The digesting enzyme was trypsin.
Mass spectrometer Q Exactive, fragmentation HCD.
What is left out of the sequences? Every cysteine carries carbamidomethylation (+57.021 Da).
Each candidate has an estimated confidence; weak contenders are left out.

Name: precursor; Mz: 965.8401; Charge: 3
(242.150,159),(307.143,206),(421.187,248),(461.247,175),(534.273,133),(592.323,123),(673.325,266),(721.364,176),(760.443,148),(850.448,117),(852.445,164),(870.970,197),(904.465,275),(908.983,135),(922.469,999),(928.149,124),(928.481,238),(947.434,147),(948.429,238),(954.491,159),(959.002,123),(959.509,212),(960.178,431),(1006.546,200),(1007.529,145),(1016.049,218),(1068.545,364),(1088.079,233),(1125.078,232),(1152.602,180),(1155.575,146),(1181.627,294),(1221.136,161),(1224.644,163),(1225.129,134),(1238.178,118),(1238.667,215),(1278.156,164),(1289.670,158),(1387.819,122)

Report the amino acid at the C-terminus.
Lysine [K].

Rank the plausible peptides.
IAGVNHEYATVPGVREDVLDILLNCK (prob. 99%)

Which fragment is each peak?
242.150: b3, 307.143: y2, 421.187: y3, 534.273: y4, 592.323: b6, 721.364: b7, 760.443: y6, 870.970: y15(2+), 904.465: y24(3+), 928.149: y25(3+), 928.481: y25(3+) iso1, 954.491: b18(2+), 960.178: parent-NH3(3+), 1006.546: y18(2+), 1068.545: b20(2+), 1088.079: y19(2+), 1125.078: b21(2+), 1152.602: y20(2+), 1155.575: b11, 1181.627: b22(2+), 1221.136: y21(2+), 1238.178: b23(2+), 1278.156: y22(2+)